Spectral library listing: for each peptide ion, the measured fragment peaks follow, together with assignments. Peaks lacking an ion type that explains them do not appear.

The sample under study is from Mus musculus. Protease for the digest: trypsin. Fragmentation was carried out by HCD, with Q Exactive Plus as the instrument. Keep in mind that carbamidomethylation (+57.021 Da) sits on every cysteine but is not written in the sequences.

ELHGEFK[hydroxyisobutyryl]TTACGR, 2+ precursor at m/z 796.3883
moz:110.072, abundance:70, ion:imm H
moz:159.076, abundance:5, ion:int GE-CO
moz:175.119, abundance:14, ion:y1
moz:187.072, abundance:6, ion:int GE
moz:195.088, abundance:20, ion:int HG
moz:215.140, abundance:10, ion:a2
moz:306.120, abundance:7, ion:int HGE-H2O
moz:324.129, abundance:8, ion:int HGE
moz:362.185, abundance:17, ion:b3-H2O
moz:380.194, abundance:22, ion:b3
moz:419.204, abundance:9, ion:b4-H2O
moz:463.204, abundance:6, ion:y4
moz:564.265, abundance:8, ion:y5
moz:566.264, abundance:8, ion:b5
moz:665.314, abundance:26, ion:y6
moz:666.309, abundance:13, ion:y11-H2O²⁺
moz:675.320, abundance:52, ion:y11²⁺
moz:695.316, abundance:8, ion:b6-H2O
moz:787.364, abundance:6, ion:p-H2O²⁺
moz:787.876, abundance:9, ion:p-NH3²⁺
moz:879.436, abundance:25, ion:y7
moz:909.449, abundance:6, ion:b7-H2O
moz:1026.509, abundance:39, ion:y8
moz:1155.542, abundance:28, ion:y9
moz:1194.558, abundance:13, ion:y10-H2O
moz:1212.570, abundance:100, ion:y10
moz:1349.628, abundance:8, ion:y11
Posterior probability: 0.90